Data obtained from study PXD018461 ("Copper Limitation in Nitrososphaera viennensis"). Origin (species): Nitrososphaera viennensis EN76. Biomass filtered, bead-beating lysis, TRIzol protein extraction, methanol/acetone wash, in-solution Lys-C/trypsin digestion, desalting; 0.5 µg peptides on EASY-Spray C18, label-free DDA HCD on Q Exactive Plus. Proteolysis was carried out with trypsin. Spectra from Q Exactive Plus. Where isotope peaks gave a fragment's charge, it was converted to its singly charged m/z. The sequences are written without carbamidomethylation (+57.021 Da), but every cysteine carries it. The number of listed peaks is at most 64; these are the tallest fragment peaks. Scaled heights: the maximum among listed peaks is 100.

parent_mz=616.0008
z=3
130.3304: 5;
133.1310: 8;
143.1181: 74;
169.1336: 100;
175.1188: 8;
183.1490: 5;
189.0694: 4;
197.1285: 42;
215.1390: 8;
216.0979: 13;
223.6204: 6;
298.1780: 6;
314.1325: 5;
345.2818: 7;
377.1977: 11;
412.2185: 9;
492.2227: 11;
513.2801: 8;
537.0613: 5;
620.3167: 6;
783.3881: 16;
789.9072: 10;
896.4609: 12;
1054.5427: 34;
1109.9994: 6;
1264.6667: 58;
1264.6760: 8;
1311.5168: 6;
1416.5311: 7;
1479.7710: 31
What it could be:
1) GLPVTNPLSAIYKDAMR: 99%
Modified residues: none
Molecular formula: C82H136N22O24S
Monoisotopic mass: 1844.9819 Da
Mass error: -0.7 ppm
Intensity explained: 74%
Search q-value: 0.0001
Species: Nitrososphaera viennensis
Precursor neutral mass: 1844.981 Da
Order not shown by the fragments: G1-P3, T5-N6, P7-L8, S9-A10, A15-M16
Fragment assignments: 143.12 a2; 169.13 int PV-CO; 175.12 y1; 197.13 int PV; 216.10 int TN; 298.18 int PVT; 377.20 y3; 412.22 int PVTN; 492.22 y4; 620.32 y5; 783.39 y6; 789.91 y14^2; 896.46 y7; 1054.54 y9; 1264.68 y11; 1479.77 y13